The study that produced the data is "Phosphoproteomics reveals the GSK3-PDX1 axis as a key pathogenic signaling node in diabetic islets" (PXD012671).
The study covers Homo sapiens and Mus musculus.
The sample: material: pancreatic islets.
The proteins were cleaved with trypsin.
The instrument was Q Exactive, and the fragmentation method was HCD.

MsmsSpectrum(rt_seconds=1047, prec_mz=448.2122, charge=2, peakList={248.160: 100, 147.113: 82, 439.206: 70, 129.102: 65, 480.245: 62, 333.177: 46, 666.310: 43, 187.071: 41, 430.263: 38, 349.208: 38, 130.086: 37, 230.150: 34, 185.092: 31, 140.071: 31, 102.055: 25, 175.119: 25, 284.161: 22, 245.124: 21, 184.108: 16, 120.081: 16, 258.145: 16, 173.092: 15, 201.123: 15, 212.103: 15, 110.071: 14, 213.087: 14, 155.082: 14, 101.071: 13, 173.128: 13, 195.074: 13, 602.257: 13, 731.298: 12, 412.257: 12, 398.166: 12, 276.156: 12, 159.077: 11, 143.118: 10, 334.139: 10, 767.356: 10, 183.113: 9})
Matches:
- QTGEFGEK (almost certain, 99%)
Mods: none; Calculated monoisotopic mass: 894.4083 Da; Cleavages seen: 6 of 7; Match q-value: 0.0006; Species: Homo sapiens; Residues the ladder does not order: G3-E4
Ions assigned:
101.071 a1
102.055 imm(E)
120.081 imm(F)
129.102 y1-18
130.086 y1-17
147.113 y1
159.077 int TG
187.071 int GE
212.103 b2-18
213.087 b2-17
258.145 y2-18
276.156 y2
333.177 y3
334.139 int GEF
398.166 b4-18
439.206 parent-18^2+
480.245 y4
602.257 b6-18
666.310 y6
731.298 b7-18
767.356 y7